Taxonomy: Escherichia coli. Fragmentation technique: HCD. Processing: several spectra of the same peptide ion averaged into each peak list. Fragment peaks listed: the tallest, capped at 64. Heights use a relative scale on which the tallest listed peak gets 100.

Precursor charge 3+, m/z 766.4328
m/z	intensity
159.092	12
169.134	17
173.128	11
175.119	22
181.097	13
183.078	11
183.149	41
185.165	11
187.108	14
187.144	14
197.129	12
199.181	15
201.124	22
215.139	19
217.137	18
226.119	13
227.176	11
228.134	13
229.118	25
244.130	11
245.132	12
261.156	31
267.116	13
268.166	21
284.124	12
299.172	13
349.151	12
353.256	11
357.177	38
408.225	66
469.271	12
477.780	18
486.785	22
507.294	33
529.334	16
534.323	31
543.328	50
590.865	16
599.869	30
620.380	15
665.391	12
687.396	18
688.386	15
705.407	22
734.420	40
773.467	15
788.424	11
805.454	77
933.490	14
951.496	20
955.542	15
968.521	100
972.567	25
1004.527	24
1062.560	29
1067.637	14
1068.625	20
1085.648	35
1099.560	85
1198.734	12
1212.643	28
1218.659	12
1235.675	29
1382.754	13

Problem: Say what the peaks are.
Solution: y2 +NK 261.156 | y3 +F 408.225 | y4 +V 507.294 | y5 +L 620.380 | y6 +N 734.420 | y7 +A 805.454 | y8 +Y 968.521 | y9 +M 1099.560 | y10 +L 1212.643 | y12 +GL 1382.754 | b6 705.407 | b9 +PIG 972.567 | b9(2+) 486.785 | b10 +L 1085.648 | b10(2+) 543.328 | b11 +L 1198.734 | b11(2+) 599.869 | b12(2+) +M 665.391 | y2-NH3 244.130 | y7-NH3 788.424 | y8-NH3 951.496 | b6-H2O 687.396 | b6-NH3 688.386 | b9-NH3 955.542 | b9-H2O(2+) 477.780 | b10-H2O 1067.637 | b10-NH3 1068.625 | b10-H2O(2+) 534.323 | b11-H2O(2+) 590.865 | TI-CO internal 187.144 | TI-H2O internal 197.129 | LL-CO internal 199.181 | TI internal 215.139 | LM-CO internal 217.137 | LL internal 227.176 | NL internal 228.134 | LM internal 245.132 | PIG internal 268.166 | ANL internal 299.172 | YAN internal 349.151

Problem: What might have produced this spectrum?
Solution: QKHPTIPIGLLMYANLVFNK
Chance of being right: 0.99
Could also be: nothing close

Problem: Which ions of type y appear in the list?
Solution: y2, y3, y4, y5, y6, y7, y8, y9, y10 and y12.